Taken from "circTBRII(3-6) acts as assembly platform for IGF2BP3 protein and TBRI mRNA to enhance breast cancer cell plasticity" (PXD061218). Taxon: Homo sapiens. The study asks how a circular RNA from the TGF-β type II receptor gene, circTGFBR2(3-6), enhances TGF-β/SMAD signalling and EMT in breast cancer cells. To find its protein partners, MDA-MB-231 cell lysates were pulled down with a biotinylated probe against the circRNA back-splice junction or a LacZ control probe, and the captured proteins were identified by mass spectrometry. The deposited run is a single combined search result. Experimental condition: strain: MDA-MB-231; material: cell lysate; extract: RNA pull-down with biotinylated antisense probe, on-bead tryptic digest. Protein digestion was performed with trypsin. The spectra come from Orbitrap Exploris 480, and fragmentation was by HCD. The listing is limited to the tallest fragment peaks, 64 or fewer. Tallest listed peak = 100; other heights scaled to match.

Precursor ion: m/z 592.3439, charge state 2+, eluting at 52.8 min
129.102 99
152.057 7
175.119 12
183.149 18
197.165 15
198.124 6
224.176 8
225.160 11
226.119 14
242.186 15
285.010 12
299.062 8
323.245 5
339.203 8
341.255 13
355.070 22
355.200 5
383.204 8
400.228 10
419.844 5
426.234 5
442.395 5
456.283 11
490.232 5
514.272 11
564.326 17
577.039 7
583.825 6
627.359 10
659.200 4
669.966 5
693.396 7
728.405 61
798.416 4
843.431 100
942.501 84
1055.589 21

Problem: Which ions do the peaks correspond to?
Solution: y8 843.43 | y9 942.50 | y7 728.41 | y10 1055.59 | b2 242.19 | internal-PGA 226.12 | b3 341.26 | y1 175.12 | y5 514.27 | b2-NH3 225.16 | b4 456.28 | y6 627.36 | y4 400.23 | b2-H2O 224.18 | y4-NH3 383.20 | prec-NH3^2 583.83 | internal-TINP 426.23 | b3-H2O 323.25

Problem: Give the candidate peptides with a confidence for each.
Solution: KLVN[Deamidated]TINPGAR [high]

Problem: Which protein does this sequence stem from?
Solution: Regulator of nonsense transcripts 1 (UPF1, Q92900), residues 929 to 939.

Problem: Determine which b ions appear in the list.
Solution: b2, b3 and b4.